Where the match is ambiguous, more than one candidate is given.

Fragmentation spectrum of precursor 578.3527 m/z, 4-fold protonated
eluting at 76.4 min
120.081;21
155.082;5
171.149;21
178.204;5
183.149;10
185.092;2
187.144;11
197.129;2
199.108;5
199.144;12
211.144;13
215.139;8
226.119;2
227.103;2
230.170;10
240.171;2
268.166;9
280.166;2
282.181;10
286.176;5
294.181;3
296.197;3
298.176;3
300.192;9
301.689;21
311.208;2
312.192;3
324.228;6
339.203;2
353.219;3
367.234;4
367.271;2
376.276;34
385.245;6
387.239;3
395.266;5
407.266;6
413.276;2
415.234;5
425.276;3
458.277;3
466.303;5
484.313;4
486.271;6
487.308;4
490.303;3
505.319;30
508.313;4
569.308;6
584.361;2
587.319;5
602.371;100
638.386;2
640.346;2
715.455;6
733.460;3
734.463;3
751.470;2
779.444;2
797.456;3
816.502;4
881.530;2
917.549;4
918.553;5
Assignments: 602.371 is y3, 376.276 is y1, 505.319 is y2, 301.689 is y3++, 120.081 is F immonium, 171.149 is a2, 211.144 is int(PL), 199.144 is b2, 187.144 is int(TI-CO), 183.149 is int(PL-CO), 282.181 is b3-H2O, 230.170 is intact tag, 268.166 is int(PGL), 300.192 is b3, 215.139 is int(TI), 715.455 is y4, 385.245 is int(VTIA), 324.228 is int(PLL), 486.271 is int(PGLFA), 199.108 is int(TP), 286.176 is int(TIA), 155.082 is int(PG), 587.319 is int(PGLFAT), 415.234 is int(PGLF), 395.266 is b4-H2O, 918.553 is y6 13C, 466.303 is b5-H2O, 917.549 is y6, 816.502 is y5, 484.313 is b5, 487.308 is y2-H2O, 312.192 is int(TPL), 294.181 is int(TPL-H2O), 425.276 is int(TPLL), 733.460 is b8-H2O, 413.276 is b4, 339.203 is int(IAPG), 584.361 is y3-H2O, 226.119 is int(APG), 751.470 is b8, 197.129 is int(TI-H2O), 227.103 is int(PE), 638.386 is b7
Possible sequences: {"VVTIAPGLFATPLLTTLPEK(tmt)": 0.99}
Modifications: a TMT 6/10/11-plex tag on K20
Chemical formula: C107[13C]4H185N22[15N]O29
Monoisotopic mass: 2309.3813 Da
Mass error: +0.2 ppm
Bonds covered: 12 of 19
Organism: Mus musculus

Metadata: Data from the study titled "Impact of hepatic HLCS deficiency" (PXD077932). Sample origin: Mus musculus. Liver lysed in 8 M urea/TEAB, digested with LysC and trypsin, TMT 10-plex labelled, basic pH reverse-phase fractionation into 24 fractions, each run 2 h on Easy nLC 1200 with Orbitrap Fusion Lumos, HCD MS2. Enzyme used for proteolysis: trypsin. Run on Orbitrap Fusion Lumos, fragmented with HCD.